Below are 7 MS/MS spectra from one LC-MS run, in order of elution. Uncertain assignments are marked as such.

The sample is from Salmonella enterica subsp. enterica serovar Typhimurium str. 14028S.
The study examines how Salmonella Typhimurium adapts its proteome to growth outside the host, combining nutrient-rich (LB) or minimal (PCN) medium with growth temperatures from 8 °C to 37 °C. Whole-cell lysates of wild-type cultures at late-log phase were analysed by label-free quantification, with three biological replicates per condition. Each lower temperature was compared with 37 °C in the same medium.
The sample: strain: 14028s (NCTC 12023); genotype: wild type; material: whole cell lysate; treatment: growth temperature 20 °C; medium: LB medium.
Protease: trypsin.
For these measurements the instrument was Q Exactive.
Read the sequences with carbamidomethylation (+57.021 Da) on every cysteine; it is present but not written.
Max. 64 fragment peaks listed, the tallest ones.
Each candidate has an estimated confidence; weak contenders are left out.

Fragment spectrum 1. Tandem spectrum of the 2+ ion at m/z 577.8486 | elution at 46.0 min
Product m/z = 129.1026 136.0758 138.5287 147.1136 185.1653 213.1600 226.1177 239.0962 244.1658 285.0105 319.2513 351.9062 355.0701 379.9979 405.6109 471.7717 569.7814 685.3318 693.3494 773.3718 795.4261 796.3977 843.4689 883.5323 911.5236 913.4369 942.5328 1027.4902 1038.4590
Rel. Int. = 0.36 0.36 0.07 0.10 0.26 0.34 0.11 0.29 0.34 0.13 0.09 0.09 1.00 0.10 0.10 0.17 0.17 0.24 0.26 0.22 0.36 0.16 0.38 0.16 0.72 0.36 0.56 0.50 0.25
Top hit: VLVADRVSAPK (confidence 90%)
Fragment ions:
911.5236 b9
942.5328 y9
843.4689 y8
129.1026 y1-H2O
244.1658 y2
213.1600 b2
185.1653 a2
471.7717 y9(2+)
883.5323 a9
147.1136 y1

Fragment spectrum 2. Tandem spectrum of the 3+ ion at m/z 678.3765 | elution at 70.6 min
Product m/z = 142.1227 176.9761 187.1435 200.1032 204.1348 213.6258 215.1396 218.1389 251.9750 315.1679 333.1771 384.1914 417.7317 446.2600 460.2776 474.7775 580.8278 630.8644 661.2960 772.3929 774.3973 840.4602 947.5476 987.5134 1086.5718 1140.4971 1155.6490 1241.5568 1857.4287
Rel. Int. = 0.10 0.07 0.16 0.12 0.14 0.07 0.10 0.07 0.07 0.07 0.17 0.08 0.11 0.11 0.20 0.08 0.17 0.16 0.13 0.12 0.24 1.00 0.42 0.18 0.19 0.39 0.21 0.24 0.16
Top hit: RVKHPSEIVNVGDEINVK (confidence 90%)
Fragment ions:
947.5476 b8
774.3973 y7
1086.5718 y10
987.5134 y9
580.8278 b10(2+)
772.3929 b14-NH3(2+)
417.7317 b7(2+)

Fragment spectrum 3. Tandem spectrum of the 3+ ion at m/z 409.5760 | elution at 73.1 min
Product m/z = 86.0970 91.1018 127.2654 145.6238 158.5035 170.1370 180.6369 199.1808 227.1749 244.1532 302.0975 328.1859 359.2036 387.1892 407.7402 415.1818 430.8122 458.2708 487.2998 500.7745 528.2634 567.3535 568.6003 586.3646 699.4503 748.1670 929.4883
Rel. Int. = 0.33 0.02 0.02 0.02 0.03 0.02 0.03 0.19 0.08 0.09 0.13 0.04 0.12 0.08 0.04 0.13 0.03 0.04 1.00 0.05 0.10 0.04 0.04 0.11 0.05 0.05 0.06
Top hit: LLADDLVPSRK (confidence 99%)
Fragment ions:
487.2998 y4
86.0970 Imm-L/I
199.1808 a2
302.0975 internal ADD
415.1818 internal LADD
586.3646 y5
528.2634 b5
244.1532 y4(2+)
227.1749 b2
929.4883 y8
500.7745 y9(2+)
699.4503 y6
407.7402 y7(2+)
328.1859 internal DLV

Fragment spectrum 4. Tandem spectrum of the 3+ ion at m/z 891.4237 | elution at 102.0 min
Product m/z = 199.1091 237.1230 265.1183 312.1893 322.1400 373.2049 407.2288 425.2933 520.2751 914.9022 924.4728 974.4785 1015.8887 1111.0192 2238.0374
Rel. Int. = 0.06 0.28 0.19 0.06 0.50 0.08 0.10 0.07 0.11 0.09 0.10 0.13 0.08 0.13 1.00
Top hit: TYGLPTIVTNCSNNYGPYHFPEK (confidence 90%)
Fragment ions:
2238.0374 y19
322.1400 b3
237.1230 a2
265.1183 b2
974.4785 y8
1111.0192 y19-NH3(2+)
520.2751 y4
373.2049 y3
312.1893 internal LPT
199.1091 internal PT

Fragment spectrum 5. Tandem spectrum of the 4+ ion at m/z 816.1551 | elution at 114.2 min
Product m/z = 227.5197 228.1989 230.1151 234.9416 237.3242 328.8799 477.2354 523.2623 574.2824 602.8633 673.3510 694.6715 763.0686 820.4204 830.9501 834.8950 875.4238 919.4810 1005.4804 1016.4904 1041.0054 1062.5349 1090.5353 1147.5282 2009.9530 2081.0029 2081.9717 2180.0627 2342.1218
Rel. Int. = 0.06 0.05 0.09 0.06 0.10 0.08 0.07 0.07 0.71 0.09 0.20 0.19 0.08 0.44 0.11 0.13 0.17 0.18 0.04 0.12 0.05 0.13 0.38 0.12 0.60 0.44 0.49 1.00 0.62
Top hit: MVEEDPAHPRYIQTVWGLGYVFVPDGSKA (confidence 90%)
Fragment ions:
2180.0627 b19
574.2824 y6
2009.9530 b17
820.4204 y8
1090.5353 b19(2+)
673.3510 y7
919.4810 y9
875.4238 b15-NH3(2+)
230.1151 y5-H2O(2+)
477.2354 y5
1005.4804 b17(2+)

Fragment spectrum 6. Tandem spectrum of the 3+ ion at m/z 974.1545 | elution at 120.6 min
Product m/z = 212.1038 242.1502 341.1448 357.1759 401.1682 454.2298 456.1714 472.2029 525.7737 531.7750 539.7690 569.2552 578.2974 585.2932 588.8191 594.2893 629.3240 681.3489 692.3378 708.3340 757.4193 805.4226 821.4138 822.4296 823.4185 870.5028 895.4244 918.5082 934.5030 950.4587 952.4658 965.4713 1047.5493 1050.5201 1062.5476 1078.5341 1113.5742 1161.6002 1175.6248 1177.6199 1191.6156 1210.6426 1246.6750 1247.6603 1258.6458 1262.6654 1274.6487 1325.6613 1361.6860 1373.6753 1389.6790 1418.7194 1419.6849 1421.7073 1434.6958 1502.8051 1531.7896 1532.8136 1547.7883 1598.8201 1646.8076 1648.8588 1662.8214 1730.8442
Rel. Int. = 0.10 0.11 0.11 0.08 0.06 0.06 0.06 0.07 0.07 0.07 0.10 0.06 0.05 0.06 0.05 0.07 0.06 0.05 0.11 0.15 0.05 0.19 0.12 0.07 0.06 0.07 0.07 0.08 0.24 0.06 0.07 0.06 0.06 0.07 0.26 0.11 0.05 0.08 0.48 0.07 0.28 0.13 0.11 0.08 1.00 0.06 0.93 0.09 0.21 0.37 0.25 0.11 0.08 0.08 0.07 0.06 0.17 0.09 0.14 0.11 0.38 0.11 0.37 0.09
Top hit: LQQYREMLIADGIDPNELLNSM[Oxidation]AAAK (confidence 80%) / LQQYREM[Oxidation]LIADGIDPNELLNSMAAAK (confidence 10%)
Positional isomers that this scan does not fully resolve.
Fragment ions (best match):
1274.6487 y12
1175.6248 b9
1646.8076 b14
1062.5476 b8
1389.6790 y13
934.5030 y9
1361.6860 b11
1531.7896 b13
708.3340 y7
1210.6426 y12-CH4SO
821.4138 y8
242.1502 b2
1246.6750 b10
1418.7194 b12
341.1448 internal PNE
212.1038 internal PN
357.1759 internal NEL
870.5028 y9-CH4SO
531.7750 b8(2+)
594.2893 y6
1050.5201 b18(2+)
456.1714 internal DPNE
454.2298 internal PNEL
401.1682 internal DGID
757.4193 y8-CH4SO
681.3489 b11(2+)

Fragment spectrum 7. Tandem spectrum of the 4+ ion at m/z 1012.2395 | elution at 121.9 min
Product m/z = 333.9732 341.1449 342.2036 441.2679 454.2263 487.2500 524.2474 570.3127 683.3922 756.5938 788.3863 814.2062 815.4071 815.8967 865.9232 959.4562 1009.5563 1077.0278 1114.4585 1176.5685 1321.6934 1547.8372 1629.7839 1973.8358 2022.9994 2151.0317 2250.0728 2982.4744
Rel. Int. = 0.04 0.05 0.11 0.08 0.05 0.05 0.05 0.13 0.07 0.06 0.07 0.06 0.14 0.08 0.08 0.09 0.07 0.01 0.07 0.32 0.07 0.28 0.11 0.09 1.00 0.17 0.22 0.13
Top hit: VELVEIPTNDETNDNIVAYWTPDQLPEPGKEMNFK (confidence 90%)
Fragment ions:
1176.5685 y10
2250.0728 y19
2151.0317 y18
815.4071 y14(2+)
570.3127 b5
342.2036 b3
1629.7839 y14
441.2679 b4
865.9232 y15(2+)
683.3922 b6
788.3863 y20(3+)
454.2263 internal PDQL
341.1449 internal PDQ